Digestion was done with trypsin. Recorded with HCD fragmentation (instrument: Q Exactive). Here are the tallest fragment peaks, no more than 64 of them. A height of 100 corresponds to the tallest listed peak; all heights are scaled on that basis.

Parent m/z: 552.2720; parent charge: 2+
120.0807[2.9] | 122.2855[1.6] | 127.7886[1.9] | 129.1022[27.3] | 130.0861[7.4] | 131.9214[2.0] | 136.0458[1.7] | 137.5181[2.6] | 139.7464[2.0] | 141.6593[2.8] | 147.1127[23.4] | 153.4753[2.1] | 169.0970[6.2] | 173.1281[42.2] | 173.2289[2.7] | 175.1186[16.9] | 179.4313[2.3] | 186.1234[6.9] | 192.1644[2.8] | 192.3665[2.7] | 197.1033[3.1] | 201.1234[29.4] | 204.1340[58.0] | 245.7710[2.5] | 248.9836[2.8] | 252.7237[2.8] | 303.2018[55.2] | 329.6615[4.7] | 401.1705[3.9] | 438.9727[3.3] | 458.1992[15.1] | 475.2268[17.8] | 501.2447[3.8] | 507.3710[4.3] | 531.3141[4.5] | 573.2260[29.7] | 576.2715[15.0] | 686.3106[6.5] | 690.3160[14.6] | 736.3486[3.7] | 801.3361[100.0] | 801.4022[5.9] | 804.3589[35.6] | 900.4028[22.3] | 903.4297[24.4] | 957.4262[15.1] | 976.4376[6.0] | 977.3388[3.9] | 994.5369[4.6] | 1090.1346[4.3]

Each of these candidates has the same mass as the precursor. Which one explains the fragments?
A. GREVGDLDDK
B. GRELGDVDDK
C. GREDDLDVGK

Candidate C. Count of matched b and y ions: 2 for A, 2 for B and 11 for C.

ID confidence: almost certain
Fragment ions: y_1 at 147.1127, y_2 at 204.1340, y_3 at 303.2018, y_5 at 531.3141, b_4 at 458.1992, b_5 at 573.2260, b_6 at 686.3106, b_7 at 801.3361, b_7(2+) at 401.1705, b_8 at 900.4028, b_9 at 957.4262, y_1-H2O at 129.1022, y_1-NH3 at 130.0861, y_2-H2O at 186.1234, b_2-NH3 at 197.1033